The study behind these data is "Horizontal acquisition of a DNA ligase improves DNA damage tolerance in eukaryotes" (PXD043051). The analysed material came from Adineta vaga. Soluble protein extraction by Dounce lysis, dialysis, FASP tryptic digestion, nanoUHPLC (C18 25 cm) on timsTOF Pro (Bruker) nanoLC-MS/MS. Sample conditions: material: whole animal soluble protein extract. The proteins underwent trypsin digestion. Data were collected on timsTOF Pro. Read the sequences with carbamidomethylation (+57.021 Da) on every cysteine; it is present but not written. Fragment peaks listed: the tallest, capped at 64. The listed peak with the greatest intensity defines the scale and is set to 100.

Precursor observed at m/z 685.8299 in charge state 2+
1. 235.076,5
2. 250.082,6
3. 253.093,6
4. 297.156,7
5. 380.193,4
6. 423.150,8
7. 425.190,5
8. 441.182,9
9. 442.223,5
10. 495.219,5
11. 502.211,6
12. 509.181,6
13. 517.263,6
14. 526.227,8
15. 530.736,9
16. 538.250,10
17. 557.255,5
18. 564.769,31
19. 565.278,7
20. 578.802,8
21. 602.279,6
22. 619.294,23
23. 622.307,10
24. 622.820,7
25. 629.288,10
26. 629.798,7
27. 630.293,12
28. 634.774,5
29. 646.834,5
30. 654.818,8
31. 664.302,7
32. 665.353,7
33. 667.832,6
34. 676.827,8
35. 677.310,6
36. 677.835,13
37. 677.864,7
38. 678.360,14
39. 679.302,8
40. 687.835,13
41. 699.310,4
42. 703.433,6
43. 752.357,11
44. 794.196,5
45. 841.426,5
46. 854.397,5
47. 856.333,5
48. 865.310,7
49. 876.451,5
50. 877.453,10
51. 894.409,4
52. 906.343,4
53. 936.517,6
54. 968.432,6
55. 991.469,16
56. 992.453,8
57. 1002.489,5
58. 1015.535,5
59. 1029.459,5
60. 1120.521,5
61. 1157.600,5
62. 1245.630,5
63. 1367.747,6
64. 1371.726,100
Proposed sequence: IEHDEKTDEVR
Conf.: secure, 99%
Precursor error: -1.5 ppm | Intensity explained: 17% | Bond coverage: 6 of 10 | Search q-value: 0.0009 | Precursor neutral mass: 1369.645 Da
Matched peaks: y9++ 564.769, y8 991.469, b6 752.357, y10++ 629.288, precursor-H2O++ 676.827, y5-NH3 602.279, b8 968.432, b4 495.219, b3 380.193